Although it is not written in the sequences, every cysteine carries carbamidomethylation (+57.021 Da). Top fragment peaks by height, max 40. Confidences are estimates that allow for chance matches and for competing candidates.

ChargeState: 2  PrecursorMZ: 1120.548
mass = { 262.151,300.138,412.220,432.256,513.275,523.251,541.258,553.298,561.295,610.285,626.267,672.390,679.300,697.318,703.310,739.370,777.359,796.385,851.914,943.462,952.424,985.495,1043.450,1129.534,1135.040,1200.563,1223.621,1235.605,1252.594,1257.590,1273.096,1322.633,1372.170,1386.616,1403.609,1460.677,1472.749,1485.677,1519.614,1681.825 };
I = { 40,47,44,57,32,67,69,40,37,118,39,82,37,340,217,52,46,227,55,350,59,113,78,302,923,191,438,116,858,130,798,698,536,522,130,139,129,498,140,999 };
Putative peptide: SALGTEPVVEQWFVSSTGSMK [almost certain]
Molecular formula: C99H154N24O33S
Share of listed intensity explained: 34%
Bond coverage: 9 of 20
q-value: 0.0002
Observed mass: 2239.081 Da
Labelled peaks: y5 at 523.251, y6 at 610.285, y7 at 697.318, y8 at 796.385, y9 at 943.462, y10 at 1129.534, y11 at 1257.590, y12 at 1386.616, y15 at 1681.825, y7-H2O at 679.300, b5-H2O at 412.220, b6-H2O at 541.258, internal PVVEQ at 553.298, internal PVVEQW at 739.370

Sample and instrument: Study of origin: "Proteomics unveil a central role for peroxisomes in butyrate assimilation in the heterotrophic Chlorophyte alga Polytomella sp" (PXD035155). Sampled organism(s): Polytomella sp. SAG 198.80. Sample conditions: strain: SAG 198.80; material: cells; medium: HBP medium with butyrate (1 gC/L); time: exponential growth phase. Proteins were cut into peptides with trypsin. Spectra from Q Exactive HF.